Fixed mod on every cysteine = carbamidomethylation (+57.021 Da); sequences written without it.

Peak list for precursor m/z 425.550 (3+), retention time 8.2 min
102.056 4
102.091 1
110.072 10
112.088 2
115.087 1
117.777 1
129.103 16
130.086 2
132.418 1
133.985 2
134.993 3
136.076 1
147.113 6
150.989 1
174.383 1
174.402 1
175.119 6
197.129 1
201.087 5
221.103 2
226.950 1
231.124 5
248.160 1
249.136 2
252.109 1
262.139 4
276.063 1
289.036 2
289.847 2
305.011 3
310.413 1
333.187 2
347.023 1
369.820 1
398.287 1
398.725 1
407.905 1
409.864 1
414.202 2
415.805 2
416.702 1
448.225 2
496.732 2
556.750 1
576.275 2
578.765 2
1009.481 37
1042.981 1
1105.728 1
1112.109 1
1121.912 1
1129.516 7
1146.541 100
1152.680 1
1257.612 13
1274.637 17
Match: KHNYRNESAR
Estimated confidence: high
PTMs: none
Formula: C52H83N21O17
Calculated mass: 1273.6276 Da
Share of listed intensity explained: 66%
Bond coverage: 6 of 9
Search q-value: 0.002
Neutral mass: 1273.628 Da
Peak identities: y1 = 175.119 | y3 = 333.187 | y5 = 576.275 | y7(2+) = 448.225 | y8 = 1009.481 | y9 = 1146.541 | y8-NH3(2+) = 496.732 | y9-NH3 = 1129.516 | b2-NH3 = 249.136 | parent = 1274.637 | internal HN = 252.109 | immonium E = 102.056 | immonium H = 110.072 | immonium R-NH3 = 112.088 | immonium Y = 136.076

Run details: Digestion enzyme: trypsin. For these measurements the instrument was Q Exactive Plus.